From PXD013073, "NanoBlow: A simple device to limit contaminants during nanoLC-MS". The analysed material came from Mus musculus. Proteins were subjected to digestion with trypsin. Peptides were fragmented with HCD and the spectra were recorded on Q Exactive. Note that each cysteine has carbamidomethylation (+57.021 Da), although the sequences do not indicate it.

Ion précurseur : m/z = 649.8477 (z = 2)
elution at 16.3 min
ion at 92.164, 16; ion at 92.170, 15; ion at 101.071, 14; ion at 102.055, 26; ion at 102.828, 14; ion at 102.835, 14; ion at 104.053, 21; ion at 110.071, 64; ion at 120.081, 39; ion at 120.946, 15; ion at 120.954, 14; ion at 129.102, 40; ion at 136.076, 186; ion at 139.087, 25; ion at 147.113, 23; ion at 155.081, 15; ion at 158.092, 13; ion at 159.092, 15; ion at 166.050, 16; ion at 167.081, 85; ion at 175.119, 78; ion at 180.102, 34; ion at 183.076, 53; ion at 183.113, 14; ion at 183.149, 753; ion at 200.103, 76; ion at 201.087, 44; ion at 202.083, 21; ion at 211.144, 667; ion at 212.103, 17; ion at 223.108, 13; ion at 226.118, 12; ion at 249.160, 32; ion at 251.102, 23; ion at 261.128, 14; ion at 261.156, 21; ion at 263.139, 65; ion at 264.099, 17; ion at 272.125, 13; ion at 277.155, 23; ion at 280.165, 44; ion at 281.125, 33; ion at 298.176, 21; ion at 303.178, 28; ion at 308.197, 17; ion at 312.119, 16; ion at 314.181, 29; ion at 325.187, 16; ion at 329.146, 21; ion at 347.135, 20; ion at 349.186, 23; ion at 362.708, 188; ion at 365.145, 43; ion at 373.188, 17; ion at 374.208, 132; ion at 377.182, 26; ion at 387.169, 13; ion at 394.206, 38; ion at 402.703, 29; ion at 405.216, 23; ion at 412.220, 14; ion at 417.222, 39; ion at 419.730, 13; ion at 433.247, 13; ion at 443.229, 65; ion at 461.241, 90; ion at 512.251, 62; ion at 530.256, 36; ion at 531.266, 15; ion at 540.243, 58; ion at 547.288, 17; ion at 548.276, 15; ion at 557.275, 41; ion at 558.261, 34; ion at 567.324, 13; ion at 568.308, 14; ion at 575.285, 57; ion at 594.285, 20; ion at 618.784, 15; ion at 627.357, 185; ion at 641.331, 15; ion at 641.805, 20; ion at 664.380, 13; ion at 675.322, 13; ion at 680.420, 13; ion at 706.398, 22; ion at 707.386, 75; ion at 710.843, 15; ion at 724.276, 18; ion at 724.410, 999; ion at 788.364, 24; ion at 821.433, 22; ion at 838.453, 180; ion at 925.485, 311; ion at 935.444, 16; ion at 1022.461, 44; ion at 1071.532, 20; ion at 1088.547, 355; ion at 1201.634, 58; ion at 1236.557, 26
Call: PLYSNPPLNGAR (prob. 99%)
Mods: none
Molecular formula: C58H91N17O17
Theoretical neutral mass: 1297.6779 Da
Error: +2.3 ppm
Matched intensity: 75%
Bond coverage: 9 of 11
Precursor neutral mass: 1297.681 Da
Residues whose order the peaks leave open: P7-L8, G10-A11
Annotation:
  175.119 y1
  303.178 y3
  417.222 y4
  627.357 y6
  314.181 y6++
  724.410 y7
  362.708 y7++
  838.453 y8
  419.730 y8++
  925.485 y9
  1088.547 y10
  1201.634 y11
  211.144 b2
  374.208 b3
  461.241 b4
  575.285 b5
  158.092 y1-NH3
  707.386 y7-NH3
  821.433 y8-NH3
  443.229 b4-H2O
  557.275 b5-H2O
  558.261 b5-NH3
  183.149 a2
  433.247 a4
  547.288 a5
  641.331 precursor-NH3++
  202.083 internal-SN
  212.103 internal-NP
  223.108 internal-YS-CO
  249.160 internal-LY-CO
  251.102 internal-YS
  277.155 internal-LY
  308.197 internal-PPL
  325.187 internal-PLN
  347.135 internal-YSN-H2O
  365.145 internal-YSN
  136.076 Y immonium